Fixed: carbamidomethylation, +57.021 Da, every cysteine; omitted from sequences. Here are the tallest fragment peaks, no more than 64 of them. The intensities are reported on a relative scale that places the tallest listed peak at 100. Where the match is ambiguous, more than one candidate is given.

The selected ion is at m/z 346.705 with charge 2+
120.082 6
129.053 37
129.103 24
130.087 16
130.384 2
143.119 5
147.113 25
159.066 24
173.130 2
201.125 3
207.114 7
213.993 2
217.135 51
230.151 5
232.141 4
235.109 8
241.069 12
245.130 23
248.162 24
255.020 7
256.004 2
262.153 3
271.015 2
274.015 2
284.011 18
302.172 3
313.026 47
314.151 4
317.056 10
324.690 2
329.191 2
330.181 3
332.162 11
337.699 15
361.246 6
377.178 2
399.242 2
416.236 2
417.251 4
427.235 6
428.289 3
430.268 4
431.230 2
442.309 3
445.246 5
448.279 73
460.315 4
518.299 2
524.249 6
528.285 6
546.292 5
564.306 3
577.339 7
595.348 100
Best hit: PFSLTK
How sure: 70%
Runners-up: PFSITK (30%)
Precursor neutral mass: 691.395 Da
Peak identities for the leading candidate:
- 595.348: y5
- 448.279: y4
- 217.135: a2
- 147.113: y1
- 129.103: y1-H2O
- 248.162: y2
- 245.130: b2
- 130.087: y1-NH3
- 337.699: precursor-H2O++
- 332.162: b3
- 235.109: internal-FS
- 577.339: y5-H2O
- 207.114: internal-FS-CO
- 361.246: y3
- 120.082: immonium F
- 427.235: b4-H2O
- 528.285: b5-H2O
- 230.151: y2-H2O
- 445.246: b4
- 546.292: b5
- 430.268: y4-H2O
- 417.251: a4
- 314.151: b3-H2O
- 201.125: internal-SL
- 302.172: internal-SLT
- 173.130: internal-SL-CO
- 518.299: a5

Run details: Taxonomy: Homo sapiens. Digestion of the proteins employed trypsin. Fragmentation by HCD.